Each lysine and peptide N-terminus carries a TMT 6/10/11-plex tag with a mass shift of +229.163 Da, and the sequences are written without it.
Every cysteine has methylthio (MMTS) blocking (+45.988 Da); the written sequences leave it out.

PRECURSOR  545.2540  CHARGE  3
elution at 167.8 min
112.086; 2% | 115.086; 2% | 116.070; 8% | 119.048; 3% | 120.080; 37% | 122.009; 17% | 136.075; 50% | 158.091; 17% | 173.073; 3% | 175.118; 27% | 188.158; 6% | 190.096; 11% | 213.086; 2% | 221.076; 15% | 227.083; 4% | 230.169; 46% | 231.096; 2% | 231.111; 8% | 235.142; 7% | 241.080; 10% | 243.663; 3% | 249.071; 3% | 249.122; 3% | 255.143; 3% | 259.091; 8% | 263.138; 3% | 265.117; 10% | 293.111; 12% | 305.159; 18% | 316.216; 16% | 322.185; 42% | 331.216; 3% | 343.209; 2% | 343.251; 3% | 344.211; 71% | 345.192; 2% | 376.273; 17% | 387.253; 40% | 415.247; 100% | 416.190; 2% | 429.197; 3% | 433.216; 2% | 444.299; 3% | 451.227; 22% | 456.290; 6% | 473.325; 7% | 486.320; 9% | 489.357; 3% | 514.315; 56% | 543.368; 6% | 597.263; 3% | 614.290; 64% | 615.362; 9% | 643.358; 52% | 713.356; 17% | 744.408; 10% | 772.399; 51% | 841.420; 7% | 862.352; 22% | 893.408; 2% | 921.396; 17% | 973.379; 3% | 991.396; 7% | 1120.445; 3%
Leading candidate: NAVEECVYEFR, probability 0.99
Modified residues: only the fixed ones
Formula: C68[13C]4H109N16[15N]O22S2
Theoretical neutral mass: 1632.7479 Da
Precursor error: -4.7 ppm
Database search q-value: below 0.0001
Identified fragments:
175.118: y1 +R
322.185: y2 +F
451.227: y3 +E
614.290: y4 +Y
713.356: y5 +V
862.352: y6 +C
991.396: y7 +E
1120.445: y8 +E
344.211: b1 +N
415.247: b2 +A
514.315: b3 +V
643.358: b4 +E
772.399: b5 +E
921.396: b6 +C
158.091: y1-NH3
305.159: y2-NH3
433.216: y3-H2O
597.263: y4-NH3
973.379: y7-H2O
316.216: a1
387.253: a2
486.320: a3
615.362: a4
744.408: a5
221.076: int(CV-CO)
231.096: int(EE-CO)
235.142: int(VY-CO)
241.080: int(EE-H2O)
249.071: int(CV)
259.091: int(EE)
263.138: int(VY)
265.117: int(YE-CO)
293.111: int(YE)
429.197: int(AVEE)
112.086: Imm-R-NH3
120.080: Imm-F
136.075: Imm-Y
230.169: cleaved tag

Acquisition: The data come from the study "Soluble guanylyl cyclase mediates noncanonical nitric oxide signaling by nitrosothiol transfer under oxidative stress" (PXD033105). Species in the dataset: Mus musculus and Rattus norvegicus. Proteins digested with trypsin, TMT 10-plex labelled, pooled, high-pH RP fractionated; biotinylated (formerly S-nitrosated) peptides enriched by avidin affinity; nano-LC C18 on Orbitrap, data-dependent CID MS/MS. Digestion protease: trypsin. The mass spectrometer was Q Exactive HF.